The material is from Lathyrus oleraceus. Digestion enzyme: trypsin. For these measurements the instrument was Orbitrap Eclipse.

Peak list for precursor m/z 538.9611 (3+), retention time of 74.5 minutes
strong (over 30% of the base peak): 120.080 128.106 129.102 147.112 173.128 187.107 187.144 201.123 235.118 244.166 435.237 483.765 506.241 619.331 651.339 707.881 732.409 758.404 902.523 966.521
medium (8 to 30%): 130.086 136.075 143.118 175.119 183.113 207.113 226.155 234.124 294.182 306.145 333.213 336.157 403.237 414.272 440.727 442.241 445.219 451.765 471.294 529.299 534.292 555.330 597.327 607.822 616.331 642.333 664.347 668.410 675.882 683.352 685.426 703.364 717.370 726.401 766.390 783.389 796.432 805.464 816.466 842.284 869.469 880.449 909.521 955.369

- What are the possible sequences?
  VTISFTPHLIPM[Oxidation]SR
Posterior probability: 99%

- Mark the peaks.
  y1 at 175.119; y4 at 506.241; y5 at 619.331; y6 at 732.409; y7 at 869.469; y7++ at 435.237; y8 at 966.521; y8++ at 483.765; y9++ at 534.292; y10++ at 607.822; y11++ at 651.339; y12++ at 707.881; y13++ at 758.404; b2 at 201.123; b8++ at 442.241; y5-CH4SO at 555.330; y6-CH4SO at 668.410; y7-CH4SO++ at 403.237; y8-CH4SO at 902.523; y8-CH4SO++ at 451.765; y11-H2O++ at 642.333; y12-CH4SO++ at 675.882; b2-H2O at 183.113; a2 at 173.128; internal PH at 235.118; internal SFT at 336.157; immonium F at 120.080